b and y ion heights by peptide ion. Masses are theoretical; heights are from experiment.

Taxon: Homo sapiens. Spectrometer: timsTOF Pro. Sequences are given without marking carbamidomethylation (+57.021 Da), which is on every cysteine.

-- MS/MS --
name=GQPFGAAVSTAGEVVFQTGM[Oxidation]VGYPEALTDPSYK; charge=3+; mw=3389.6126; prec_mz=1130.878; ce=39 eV
# mass/charge|int|annotation
1371.690|0.47|b15
1272.622|0.35|b14
1120.552|0.42|y10
1109.540|0.35|y20^2
1023.499|0.43|y9
936.938|0.27|y17^2
916.452|0.11|b10
894.457|0.33|y8
728.373|0.30|b8
720.356|0.31|y13^2
710.336|0.05|y6
642.311|0.70|y11^2
629.304|0.11|b7
609.288|0.40|y5
560.780|0.45|y10^2
558.267|0.40|b6
512.253|1.00|y9^2
494.261|0.45|y4

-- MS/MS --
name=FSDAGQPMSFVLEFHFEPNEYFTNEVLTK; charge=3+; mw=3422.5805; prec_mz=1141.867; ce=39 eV
# mass/charge|int|annotation
1502.215|0.25|y25^2
1454.716|0.11|y12
1409.675|0.05|y23^2
1409.641|0.12|b13
1361.149|0.18|y22^2
1361.102|0.16|b23^2
1295.629|0.15|y21^2
1243.620|0.14|y10
1178.578|0.24|y19^2
1167.514|0.13|b11
1129.044|0.09|y18^2
1072.502|0.16|y17^2
1068.446|0.07|b10
1007.981|0.11|y16^2
985.443|0.23|b17^2
951.515|0.07|y8
921.377|0.08|b9
847.388|0.19|b15^2
834.345|0.11|b8
804.446|0.09|y7
727.862|0.15|y12^2
703.398|0.12|y6
703.305|0.21|b7
606.252|1.00|b6
478.193|0.22|b5
460.313|0.14|y4
421.172|0.20|b4
361.245|0.17|y3
350.135|0.16|b3

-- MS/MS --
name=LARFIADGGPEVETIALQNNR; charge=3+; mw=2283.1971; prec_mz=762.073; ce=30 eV
# mass/charge|int|annotation
1058.559|0.51|y9
972.495|0.64|y18^2
898.961|0.92|y17^2
842.418|0.57|y16^2
820.936|0.80|b16^2
785.417|0.32|b15^2
749.386|1.00|y14^2
720.876|0.57|y13^2
692.365|0.97|y12^2
465.262|0.48|y8^2

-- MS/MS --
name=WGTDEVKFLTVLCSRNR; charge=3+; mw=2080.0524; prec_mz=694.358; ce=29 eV
# mass/charge|int|annotation
1177.589|0.17|b10
1118.610|0.27|y9
1005.526|0.45|y8
963.457|0.39|b8
904.478|0.58|y7
816.389|0.42|b7
695.374|1.00|b12^2
589.298|0.75|b10^2
559.809|0.56|y9^2
538.774|0.87|b9^2
503.267|0.60|y8^2
482.232|0.21|b8^2

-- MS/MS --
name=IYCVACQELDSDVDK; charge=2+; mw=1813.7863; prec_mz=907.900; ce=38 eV
# mass/charge|int|annotation
1279.547|0.76|y11
1252.534|0.32|b10
1208.510|0.19|y10
1048.479|0.46|y9
1024.423|0.15|b8
920.421|0.42|y8
895.380|0.74|b7
791.378|0.80|y7
767.321|0.54|b6
678.294|0.89|y6
607.291|0.20|b5
563.267|0.43|y5
536.254|1.00|b4
476.235|0.46|y4
437.185|0.88|b3
361.208|0.76|y3
277.155|0.76|b2